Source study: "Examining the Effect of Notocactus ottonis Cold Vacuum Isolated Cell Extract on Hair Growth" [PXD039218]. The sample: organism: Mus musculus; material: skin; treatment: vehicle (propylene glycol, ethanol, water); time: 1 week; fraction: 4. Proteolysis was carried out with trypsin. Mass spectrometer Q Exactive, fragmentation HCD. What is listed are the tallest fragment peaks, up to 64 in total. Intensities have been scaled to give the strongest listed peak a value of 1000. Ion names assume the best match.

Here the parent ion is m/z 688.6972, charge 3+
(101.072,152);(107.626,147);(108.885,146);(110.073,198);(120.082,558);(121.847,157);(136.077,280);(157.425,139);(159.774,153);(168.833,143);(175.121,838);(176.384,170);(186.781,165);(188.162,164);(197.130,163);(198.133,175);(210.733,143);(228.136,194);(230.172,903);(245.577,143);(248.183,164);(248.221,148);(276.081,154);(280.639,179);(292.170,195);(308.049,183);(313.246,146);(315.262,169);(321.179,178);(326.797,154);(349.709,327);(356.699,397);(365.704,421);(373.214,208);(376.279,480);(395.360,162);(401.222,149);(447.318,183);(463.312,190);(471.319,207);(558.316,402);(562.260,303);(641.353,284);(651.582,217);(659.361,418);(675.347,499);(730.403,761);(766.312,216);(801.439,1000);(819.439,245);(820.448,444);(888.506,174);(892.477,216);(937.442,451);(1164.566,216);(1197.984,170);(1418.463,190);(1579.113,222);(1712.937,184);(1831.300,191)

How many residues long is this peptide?
19 residues long.

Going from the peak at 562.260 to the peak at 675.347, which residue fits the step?
Between the peaks lies a gap of 113.087, matching leucine or isoleucine (L/I), for which the residue mass is 113.084.

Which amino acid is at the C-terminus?
Residue: arginine (R).

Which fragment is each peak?
y1 175.121, y5 562.260, y6 675.347, y8 937.442, y11 1164.566, b4 558.316, b5 659.361, b6 730.403, b7 801.439, b5-H2O 641.353, int(AVG) 228.136, immonium F 120.082, cleaved tag 230.172

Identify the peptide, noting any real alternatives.
(+229.16)-GGVDTAAVGAVFDISNADR 99%

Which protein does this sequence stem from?
Creatine kinase M-type (Ckm, P07310, Mus musculus), residues 323 to 341.